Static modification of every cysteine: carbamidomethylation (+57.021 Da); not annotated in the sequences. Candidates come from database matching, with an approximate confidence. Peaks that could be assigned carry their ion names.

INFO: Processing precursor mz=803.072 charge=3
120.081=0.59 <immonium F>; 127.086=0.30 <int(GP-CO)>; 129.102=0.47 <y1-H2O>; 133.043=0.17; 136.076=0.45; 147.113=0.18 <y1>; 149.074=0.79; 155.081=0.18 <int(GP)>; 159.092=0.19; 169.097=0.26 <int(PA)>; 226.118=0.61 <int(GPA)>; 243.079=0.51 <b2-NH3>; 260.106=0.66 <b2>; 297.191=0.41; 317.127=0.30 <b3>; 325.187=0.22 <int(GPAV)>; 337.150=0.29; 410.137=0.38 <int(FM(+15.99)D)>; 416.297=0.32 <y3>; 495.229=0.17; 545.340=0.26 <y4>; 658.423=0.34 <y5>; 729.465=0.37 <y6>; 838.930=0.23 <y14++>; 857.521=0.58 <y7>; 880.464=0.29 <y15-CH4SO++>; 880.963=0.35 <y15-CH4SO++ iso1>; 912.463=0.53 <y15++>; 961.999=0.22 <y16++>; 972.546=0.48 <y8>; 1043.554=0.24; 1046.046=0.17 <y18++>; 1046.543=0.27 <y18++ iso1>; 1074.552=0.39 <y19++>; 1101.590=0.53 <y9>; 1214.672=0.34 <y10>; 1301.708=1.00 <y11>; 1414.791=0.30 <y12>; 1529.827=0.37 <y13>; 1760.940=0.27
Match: MQGPAVFM(+15.99)DISLEDQALELRK
Certainty: 99%
Modifications: oxidation on M8
Intensity explained: 80%
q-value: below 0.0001
Source protein: Eukaryotic translation initiation factor 3 subunit M (LOC113508254, A0A7E5X1G5)
Residues: 1-21
Species: Trichoplusia ni
Measured neutral mass: 2406.194 Da
Order not fixed by the main ion series: M1-Q2, P4-A5, L19-R20

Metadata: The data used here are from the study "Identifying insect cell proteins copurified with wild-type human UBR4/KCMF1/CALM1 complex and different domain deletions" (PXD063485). The sample was sourced from Trichoplusia ni. Conditions of this sample: strain: High Five cells; material: purified recombinant human UBR4/KCMF1/CALM1 complex with copurified insect proteins; extract: HisTrap affinity and size-exclusion purification. The protein sample was treated with trypsin for digestion. Mass spectrometer Orbitrap Exploris 480, fragmentation HCD.